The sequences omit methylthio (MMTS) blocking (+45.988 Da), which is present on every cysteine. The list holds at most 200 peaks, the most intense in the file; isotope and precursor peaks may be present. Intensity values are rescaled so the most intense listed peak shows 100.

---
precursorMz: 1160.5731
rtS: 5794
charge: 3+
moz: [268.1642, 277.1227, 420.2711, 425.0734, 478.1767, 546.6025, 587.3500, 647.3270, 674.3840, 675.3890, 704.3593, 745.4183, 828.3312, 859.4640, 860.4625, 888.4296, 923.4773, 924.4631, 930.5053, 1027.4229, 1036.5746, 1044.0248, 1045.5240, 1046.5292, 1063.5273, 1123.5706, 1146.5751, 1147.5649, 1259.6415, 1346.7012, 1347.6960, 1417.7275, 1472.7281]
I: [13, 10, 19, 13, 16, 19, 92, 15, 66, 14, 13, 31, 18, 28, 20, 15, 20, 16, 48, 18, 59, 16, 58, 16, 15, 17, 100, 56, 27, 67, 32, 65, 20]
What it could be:
1) GPLVQEEGLLSYGEICSQLASLTDANASPTTLR, probability 90%
Mods: only the fixed ones
Calculated mass: 3478.6960 Da
Precursor error: +0.4 ppm
Backbone bonds with an ion: 14 of 32
Protein's organism: Diaphorina citri
Observed mass: 3478.697 Da
Order not fixed by the main ion series: G1-L3, V4-L9, S11-E14, I15-L19, P29-R33
Explained peaks:
- 268.1642: b3
- 478.1767: internal-ICSQ
- 587.3500: y5
- 674.3840: y6
- 675.3890: y6 isotope
- 745.4183: y7
- 859.4640: y8
- 860.4625: y8 isotope
- 923.4773: b9
- 930.5053: y9
- 1036.5746: b10
- 1045.5240: y10
- 1046.5292: y10 isotope
- 1146.5751: y11
- 1259.6415: y12
- 1346.7012: y13
- 1347.6960: y13 isotope
- 1417.7275: y14
- 1472.7281: b14

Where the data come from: Sample: Diaphorina citri. Digestion protease: trypsin. What were the spectra measured on? Q Exactive.